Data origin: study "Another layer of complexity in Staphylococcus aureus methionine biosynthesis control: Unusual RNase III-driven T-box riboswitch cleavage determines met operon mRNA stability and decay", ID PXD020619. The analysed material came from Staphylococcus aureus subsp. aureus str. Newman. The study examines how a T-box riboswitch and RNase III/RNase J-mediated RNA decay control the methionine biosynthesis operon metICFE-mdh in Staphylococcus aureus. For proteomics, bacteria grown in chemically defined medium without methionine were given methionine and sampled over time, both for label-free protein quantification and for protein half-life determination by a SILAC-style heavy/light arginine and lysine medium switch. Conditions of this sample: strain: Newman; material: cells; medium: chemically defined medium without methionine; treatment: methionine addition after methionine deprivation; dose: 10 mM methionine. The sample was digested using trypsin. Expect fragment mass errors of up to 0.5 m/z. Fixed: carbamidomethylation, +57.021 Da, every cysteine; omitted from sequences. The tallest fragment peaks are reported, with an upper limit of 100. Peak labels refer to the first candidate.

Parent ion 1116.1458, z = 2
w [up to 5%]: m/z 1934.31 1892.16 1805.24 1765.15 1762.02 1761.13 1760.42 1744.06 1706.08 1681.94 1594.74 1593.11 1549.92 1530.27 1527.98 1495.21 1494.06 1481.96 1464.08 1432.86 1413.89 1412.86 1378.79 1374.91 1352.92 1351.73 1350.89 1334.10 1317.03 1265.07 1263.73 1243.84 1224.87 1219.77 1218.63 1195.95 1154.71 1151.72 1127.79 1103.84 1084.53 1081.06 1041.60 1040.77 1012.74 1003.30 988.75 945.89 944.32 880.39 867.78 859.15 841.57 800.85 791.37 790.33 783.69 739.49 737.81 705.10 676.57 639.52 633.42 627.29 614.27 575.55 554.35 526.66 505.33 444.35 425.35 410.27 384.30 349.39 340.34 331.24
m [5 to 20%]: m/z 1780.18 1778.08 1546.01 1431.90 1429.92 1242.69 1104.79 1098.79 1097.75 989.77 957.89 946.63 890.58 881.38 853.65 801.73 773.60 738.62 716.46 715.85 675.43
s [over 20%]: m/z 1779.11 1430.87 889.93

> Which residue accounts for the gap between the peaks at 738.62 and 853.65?
The gap equals 115.03 and corresponds to aspartate (D), which has a residue mass of 115.03.

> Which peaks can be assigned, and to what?
340.34 is b3 | 639.52 is y5 | 715.85 is y12++ | 738.62 is y6 | 739.49 is y6 isotope | 783.69 is b7-H2O | 801.73 is b7 | 841.57 is y14++ | 853.65 is y7 | 889.93 is y15++ | 946.63 is y16++ | 989.77 is y8 | 1003.30 is y17++ | 1012.74 is b9 | 1104.79 is y9 | 1127.79 is b10 | 1219.77 is y10 | 1242.69 is b11 | 1243.84 is b11 isotope | 1430.87 is y12 | 1431.90 is y12 isotope | 1494.06 is b13 | 1495.21 is b13 isotope | 1546.01 is y13 | 1593.11 is b14 | 1706.08 is b15 | 1761.13 is y15-H2O | 1779.11 is y15 | 1780.18 is y15 isotope | 1805.24 is b16 | 1934.31 is b17

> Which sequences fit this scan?
ILLIPK(+8)DPNDDK(+8)DVIVEIR(+10) (confident, 99%)

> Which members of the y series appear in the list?
y5, y6, y7, y8, y9, y10, y12, y13, y14, y15, y16 and y17.